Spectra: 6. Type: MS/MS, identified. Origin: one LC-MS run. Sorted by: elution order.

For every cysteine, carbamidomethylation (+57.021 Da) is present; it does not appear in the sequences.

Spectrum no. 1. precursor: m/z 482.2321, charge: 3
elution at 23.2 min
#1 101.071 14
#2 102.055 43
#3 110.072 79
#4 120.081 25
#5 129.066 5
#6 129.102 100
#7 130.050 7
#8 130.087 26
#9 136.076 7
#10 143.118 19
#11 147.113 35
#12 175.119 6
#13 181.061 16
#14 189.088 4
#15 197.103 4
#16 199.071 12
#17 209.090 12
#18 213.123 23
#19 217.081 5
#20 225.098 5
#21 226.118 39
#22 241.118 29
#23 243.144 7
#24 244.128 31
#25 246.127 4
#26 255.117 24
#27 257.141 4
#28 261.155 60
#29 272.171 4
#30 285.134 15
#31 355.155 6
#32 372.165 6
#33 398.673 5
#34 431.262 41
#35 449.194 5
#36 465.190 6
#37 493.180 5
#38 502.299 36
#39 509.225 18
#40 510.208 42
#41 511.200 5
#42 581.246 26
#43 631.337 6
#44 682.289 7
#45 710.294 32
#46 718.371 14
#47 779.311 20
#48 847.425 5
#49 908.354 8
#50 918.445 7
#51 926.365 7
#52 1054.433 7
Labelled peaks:
  147.11 y1+ +K
  261.16 y2+ +N
  431.26 y4+ +GI
  502.30 y5+ +A
  631.34 y6+ +E
  718.37 y7+ +S
  847.43 y8+ +E
  918.45 y9+ +A
  129.10 y1-H2O+
  130.09 y1-NH3+
  244.13 y2-NH3+
  243.14 y5-NH3++
  225.10 b2-H2O+
  372.17 b3-H2O+
  509.23 b4-H2O+
  510.21 b4-NH3+
  255.12 b4-H2O++
  581.25 b5-NH3+
  710.29 b6-NH3+
  355.16 b6-H2O++
  398.67 b7-H2O++
  926.37 b8-NH3+
  1054.43 b10-NH3+
  101.07 a1+
  129.07 internal-AG
  189.09 internal-ES-CO
  199.07 internal-ES-H2O
  217.08 internal-ES
  257.14 internal-FH-CO
  285.13 internal-FH
  102.06 imm(E)
  110.07 imm(H)
  120.08 imm(F)
Candidates:
#1 QNFHAESEAGINK	0.99
Chemical formula: C61H93N19O22
Theoretical neutral mass: 1443.6743 Da
Matched intensity: 77%
Bonds covered: 8 of 12

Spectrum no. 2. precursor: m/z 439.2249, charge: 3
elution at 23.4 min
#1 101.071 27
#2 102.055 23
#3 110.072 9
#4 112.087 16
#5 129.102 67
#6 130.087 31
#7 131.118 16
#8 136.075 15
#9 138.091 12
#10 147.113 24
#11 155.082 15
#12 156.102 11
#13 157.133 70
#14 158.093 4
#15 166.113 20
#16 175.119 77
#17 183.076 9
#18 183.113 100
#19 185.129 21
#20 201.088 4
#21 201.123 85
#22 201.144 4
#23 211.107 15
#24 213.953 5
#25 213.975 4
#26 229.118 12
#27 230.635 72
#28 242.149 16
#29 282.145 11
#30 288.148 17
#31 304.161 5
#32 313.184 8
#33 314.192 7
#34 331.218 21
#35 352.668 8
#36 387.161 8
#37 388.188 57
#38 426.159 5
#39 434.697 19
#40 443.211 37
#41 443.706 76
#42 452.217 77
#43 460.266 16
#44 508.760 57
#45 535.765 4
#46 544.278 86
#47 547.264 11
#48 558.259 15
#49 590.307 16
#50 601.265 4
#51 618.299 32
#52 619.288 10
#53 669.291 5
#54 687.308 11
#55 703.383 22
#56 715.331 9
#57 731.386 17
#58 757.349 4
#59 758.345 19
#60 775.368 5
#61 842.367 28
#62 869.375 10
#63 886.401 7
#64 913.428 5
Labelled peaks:
  175.12 y1+ +R
  331.22 y2+ +R
  166.11 y2++
  460.27 y3+ +E
  230.64 y3++
  288.15 y4++ +D
  352.67 y5++ +E
  775.37 y6+ +A
  388.19 y6++
  452.22 y7++ +Q
  508.76 y8++ +L
  544.28 y9++ +A
  229.12 b2+ +EV
  158.09 y1-NH3+
  314.19 y2-NH3+
  558.26 y4-NH3+
  687.31 y5-NH3+
  758.35 y6-NH3+
  886.40 y7-NH3+
  443.21 y7-H2O++
  443.71 y7-NH3++
  535.77 y9-NH3++
  211.11 b2-H2O+
  282.15 b3-H2O+
  102.06 a1+
  201.12 a2+
  157.13 internal-AL-CO
  183.08 internal-AE-H2O
  185.13 internal-AL
  201.09 internal-AE
  242.15 internal-LQ
  313.18 internal-ALQ
  101.07 imm(Q)
  112.09 imm(R-NH3)
Candidates:
#1 EVALQAEDERR	0.99
Chemical formula: C53H90N18O21
Theoretical neutral mass: 1314.6528 Da
Matched intensity: 66%
Bonds covered: 9 of 10

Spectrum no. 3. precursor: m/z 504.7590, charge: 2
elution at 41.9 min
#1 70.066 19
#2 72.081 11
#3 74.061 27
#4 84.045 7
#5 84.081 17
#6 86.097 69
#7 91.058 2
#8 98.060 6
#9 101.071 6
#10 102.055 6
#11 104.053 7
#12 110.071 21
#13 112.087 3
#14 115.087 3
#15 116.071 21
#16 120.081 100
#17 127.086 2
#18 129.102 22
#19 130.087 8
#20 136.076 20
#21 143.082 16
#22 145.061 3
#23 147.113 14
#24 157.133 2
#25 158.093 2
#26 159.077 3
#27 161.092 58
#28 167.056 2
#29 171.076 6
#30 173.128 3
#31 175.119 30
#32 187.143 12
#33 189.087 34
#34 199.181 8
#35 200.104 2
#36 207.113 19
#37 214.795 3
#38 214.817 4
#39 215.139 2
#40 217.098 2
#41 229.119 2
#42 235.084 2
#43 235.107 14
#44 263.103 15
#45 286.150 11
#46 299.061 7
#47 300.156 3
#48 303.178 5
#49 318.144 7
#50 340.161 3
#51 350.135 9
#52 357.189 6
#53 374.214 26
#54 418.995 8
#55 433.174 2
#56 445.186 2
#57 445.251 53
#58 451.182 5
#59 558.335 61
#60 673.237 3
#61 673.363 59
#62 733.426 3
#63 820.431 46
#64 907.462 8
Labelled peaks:
  175.12 y1+ +R
  303.18 y2+ +Q
  374.21 y3+ +A
  445.25 y4+ +A
  558.34 y5+ +L
  673.36 y6+ +D
  820.43 y7+ +F
  907.46 y8+ +S
  189.09 b2+ +TS
  451.18 b4+ +FD
  158.09 y1-NH3+
  286.15 y2-NH3+
  357.19 y3-NH3+
  171.08 b2-H2O+
  318.14 b3-H2O+
  433.17 b4-H2O+
  74.06 a1+
  161.09 a2+
  115.09 internal-AA-CO
  143.08 internal-AA
  200.10 internal-AQ
  207.11 internal-SF-CO
  217.10 internal-SF-H2O
  229.12 internal-DL
  235.11 internal-SF
  263.10 internal-FD
  300.16 internal-DLA
  350.14 internal-SFD
  84.05 imm(Q-NH3)
  86.10 imm(L/I)
  101.07 imm(Q)
  112.09 imm(R-NH3)
  120.08 imm(F)
Candidates:
#1 TSFDLAAQR	0.99
Chemical formula: C43H69N13O15
Theoretical neutral mass: 1007.5036 Da
Matched intensity: 74%
Bonds covered: 8 of 8

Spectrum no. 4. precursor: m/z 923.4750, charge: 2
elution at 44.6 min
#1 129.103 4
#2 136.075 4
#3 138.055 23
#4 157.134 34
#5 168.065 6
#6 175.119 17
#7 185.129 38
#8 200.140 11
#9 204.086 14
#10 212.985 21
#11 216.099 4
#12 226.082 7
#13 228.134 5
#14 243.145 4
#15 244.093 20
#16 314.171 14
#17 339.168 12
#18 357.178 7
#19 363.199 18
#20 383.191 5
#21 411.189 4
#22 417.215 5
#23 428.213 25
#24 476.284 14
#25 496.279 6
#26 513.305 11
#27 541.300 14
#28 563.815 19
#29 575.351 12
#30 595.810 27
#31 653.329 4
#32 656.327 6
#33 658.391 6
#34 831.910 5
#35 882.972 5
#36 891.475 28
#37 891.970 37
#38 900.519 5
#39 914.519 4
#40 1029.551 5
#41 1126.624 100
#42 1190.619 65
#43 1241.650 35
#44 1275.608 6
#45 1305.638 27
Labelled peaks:
  175.12 y1+ +R
  363.20 y3+ +ST
  476.28 y4+ +L
  575.35 y5+ +V
  1190.62 y10+
  595.81 y10++
  1305.64 y11+ +D
  653.33 y11++
  185.13 b2+ +AL
  314.17 b3+ +E
  428.21 b4+ +N
  541.30 b5+ +I
  656.33 b6+ +D
  658.39 y6-CH4SO+
  1126.62 y10-CH4SO+
  563.82 y10-CH4SO++
  1241.65 y11-CH4SO+
  411.19 b4-NH3+
  157.13 a2+
  513.31 a5+
  891.48 prec-CH4SO++
  200.14 internal-NI-CO
  216.10 internal-EN-CO
  226.08 internal-EN-H2O
  228.13 internal-NI
  243.15 internal-NK
  244.09 internal-EN
  339.17 internal-LEN-H2O
  357.18 internal-LEN
  891.97 prec-CH4SO++ iso1
Candidates:
#1 ALENIDPENKM(ox)VLSTR	0.99
Chemical formula: C77H132N22O28S
Theoretical neutral mass: 1844.9302 Da
Matched intensity: 84%
Bonds covered: 9 of 15

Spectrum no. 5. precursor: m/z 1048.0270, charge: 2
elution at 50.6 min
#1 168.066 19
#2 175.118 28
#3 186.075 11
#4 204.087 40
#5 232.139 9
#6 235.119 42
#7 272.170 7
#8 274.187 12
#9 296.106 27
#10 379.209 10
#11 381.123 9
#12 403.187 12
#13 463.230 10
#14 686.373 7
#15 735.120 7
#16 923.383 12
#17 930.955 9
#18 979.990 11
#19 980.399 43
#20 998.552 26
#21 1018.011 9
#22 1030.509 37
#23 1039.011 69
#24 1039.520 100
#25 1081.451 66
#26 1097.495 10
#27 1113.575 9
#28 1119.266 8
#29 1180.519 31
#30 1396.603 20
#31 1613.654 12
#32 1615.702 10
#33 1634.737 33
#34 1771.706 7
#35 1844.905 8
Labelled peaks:
  175.12 y1+ +R
  232.14 y2+ +G
  379.21 y3+ +F
  686.37 y6+ +HAV
  998.55 y9+ +NVV
  1113.58 y10+ +D
  930.96 y16++
  235.12 b2+ +HP
  1097.50 b9+
  403.19 b3-H2O+
  1039.01 prec-H2O++
  1039.52 prec-NH3++
Candidates:
#1 HPWNAGYRDNVVHAVFGR	0.90
Chemical formula: C95H135N31O24
Theoretical neutral mass: 2094.0296 Da
Matched intensity: 42%
Bonds covered: 7 of 17

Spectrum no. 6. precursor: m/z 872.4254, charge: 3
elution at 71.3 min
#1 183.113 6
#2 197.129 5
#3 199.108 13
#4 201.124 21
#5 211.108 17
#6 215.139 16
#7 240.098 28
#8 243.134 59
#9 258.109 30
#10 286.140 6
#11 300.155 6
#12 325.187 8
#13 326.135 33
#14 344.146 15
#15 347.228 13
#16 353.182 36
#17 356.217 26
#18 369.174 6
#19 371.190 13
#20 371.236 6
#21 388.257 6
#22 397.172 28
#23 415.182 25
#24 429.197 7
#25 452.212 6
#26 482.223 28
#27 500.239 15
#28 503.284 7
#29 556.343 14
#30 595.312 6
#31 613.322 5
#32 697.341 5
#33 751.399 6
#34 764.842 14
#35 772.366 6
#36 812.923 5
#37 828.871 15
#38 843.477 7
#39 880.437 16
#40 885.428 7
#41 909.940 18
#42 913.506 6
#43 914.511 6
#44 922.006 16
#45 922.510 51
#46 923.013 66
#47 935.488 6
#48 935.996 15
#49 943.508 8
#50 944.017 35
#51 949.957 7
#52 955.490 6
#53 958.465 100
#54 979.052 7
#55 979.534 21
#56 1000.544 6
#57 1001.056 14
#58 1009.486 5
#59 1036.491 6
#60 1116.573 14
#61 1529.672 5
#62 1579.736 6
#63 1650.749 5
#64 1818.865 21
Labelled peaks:
  388.26 y3+ +QLK
  503.28 y4+ +D
  751.40 y6+ +TF
  880.44 y7+ +E
  1116.57 y9+ +HV
  1579.74 y13+
  1818.87 y16+ +PAA
  909.94 y16++
  958.47 y17++ +P
  344.15 b3+ +EVD
  415.18 b4+ +A
  949.96 y17-NH3++
  211.11 b2-H2O+
  326.14 b3-H2O+
  397.17 b4-H2O+
  201.12 a2+
  258.11 internal-AAD
  286.14 internal-VDA
  300.16 internal-DAI
  371.19 internal-DAIA
  452.21 internal-PPAAD
Candidates:
#1 EVDAIATPPAADNSFHVETFDQLK	0.90
Chemical formula: C116H175N29O40
Theoretical neutral mass: 2614.2551 Da
Matched intensity: 38%
Bonds covered: 10 of 23

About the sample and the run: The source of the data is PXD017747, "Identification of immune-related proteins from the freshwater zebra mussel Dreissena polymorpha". Biological source: Dreissena polymorpha. Peptides were generated by digestion with trypsin. The data come from Q Exactive HF.